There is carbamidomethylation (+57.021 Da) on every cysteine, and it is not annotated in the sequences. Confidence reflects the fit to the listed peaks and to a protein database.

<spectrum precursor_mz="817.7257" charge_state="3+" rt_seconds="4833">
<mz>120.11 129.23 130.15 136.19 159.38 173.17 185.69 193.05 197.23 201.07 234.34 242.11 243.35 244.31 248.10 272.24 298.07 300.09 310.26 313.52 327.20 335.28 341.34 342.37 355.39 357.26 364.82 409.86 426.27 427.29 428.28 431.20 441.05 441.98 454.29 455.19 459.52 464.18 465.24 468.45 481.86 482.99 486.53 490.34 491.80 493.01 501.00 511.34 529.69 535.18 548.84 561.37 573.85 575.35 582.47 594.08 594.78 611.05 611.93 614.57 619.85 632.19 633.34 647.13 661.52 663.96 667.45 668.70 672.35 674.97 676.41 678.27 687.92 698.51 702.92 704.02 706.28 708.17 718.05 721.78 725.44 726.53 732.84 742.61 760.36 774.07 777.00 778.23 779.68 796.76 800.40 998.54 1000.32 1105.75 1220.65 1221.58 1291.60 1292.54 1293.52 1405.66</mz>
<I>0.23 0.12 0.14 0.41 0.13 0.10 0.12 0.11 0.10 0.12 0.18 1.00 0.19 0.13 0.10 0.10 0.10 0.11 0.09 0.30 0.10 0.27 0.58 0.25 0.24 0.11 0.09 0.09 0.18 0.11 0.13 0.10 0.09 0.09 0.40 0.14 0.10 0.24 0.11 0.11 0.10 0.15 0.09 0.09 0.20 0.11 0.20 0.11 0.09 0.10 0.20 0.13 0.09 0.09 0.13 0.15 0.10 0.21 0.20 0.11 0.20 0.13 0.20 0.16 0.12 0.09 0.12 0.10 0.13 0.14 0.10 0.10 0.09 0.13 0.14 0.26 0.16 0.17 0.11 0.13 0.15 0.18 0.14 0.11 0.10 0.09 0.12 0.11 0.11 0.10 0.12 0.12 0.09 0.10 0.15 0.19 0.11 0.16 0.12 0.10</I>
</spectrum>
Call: GALVLGYEGWLAGYQM[Oxidation]NFETSK selected as M+1 (moderate); alternatively GALVLGYEGWLAGYQ[Deamidated]M[Oxidation]NFETSK (very weak); alternatively GALVLGYEGWLAGYQM[Oxidation]N[Deamidated]FETSK (very weak)
Source protein: Non-selective voltage-gated ion channel VDAC1 (Vdac1, Q60932)
Neutral mass: 2450.155 Da (M+1 peak)
Annotation, assuming the first:
- 242.11: b3
- 341.34: b4
- 136.19: imm Y
- 454.29: b5
- 335.28: y3
- 464.18: y4
- 120.11: imm F
- 725.44: y6
- 1220.65: y10
- 702.92: y12^2
- 455.19: b5 13C
- 129.23: b2 or y1-18
- 511.34: b6
- 1291.60: y11
- 1000.32: y8

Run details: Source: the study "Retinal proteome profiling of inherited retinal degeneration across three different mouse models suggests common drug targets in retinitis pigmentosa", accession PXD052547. The sample material stems from Mus musculus. Sample conditions: material: retina; genotype: RhoP23H/WT heterozygous; health: retinitis pigmentosa model (autosomal dominant). Proteolytic enzyme: trypsin. MS2 spectra: HCD, acquired on Orbitrap Fusion Lumos. MS2 resolution: low (0.5 m/z tolerance).